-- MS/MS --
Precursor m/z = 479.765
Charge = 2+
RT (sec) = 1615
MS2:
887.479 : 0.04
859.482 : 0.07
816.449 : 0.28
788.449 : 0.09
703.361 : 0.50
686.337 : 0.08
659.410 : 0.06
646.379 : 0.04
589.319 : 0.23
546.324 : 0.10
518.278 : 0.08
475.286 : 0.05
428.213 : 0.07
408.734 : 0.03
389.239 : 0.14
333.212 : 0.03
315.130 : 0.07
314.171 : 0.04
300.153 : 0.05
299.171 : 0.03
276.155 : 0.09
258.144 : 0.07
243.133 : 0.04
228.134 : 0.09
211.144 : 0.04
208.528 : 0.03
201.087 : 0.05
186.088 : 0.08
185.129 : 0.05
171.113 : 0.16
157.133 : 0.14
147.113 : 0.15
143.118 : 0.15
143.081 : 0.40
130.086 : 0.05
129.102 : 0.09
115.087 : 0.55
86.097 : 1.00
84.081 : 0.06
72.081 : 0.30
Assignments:
imm(K-NH3) 84.081
imm(L/I) 86.097
a_2 115.087
y_1-H2O 129.102
y_1-NH3 130.086
b_2 143.081
y_1 147.113
internal-AL-CO 157.133
internal-AL 185.129
internal-NA 186.088
internal-AE 201.087
internal-LN 228.134
internal-EL 243.133
y_2-H2O 258.144
y_2 276.155
internal-ALN 299.171
internal-AEL 314.171
internal-NAE 315.130
y_3 389.239
internal-LNAE 428.213
y_4 518.278
y_5 589.319
y_6-NH3 686.337
y_6 703.361
y_7 816.449
y_8 887.479
First choice: AALNAELEK
Posterior probability: 99%
Runners-up: nothing close
Modifications: none
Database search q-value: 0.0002
Order not fixed by the main ion series: none

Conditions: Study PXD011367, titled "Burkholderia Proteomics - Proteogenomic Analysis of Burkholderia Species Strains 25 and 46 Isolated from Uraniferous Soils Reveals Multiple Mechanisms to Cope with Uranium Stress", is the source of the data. The sample was taken from Burkholderia sp. H5.7(2011). Sample conditions: strain: SRS-46; genome: SAMN08567954; material: cells; treatment: uranyl nitrate; dose: 1000 µM uranium; time: 1 day; medium: 4 M medium with 0.04% yeast extract. The peptides result from digestion with trypsin. MS/MS acquired on Q Exactive.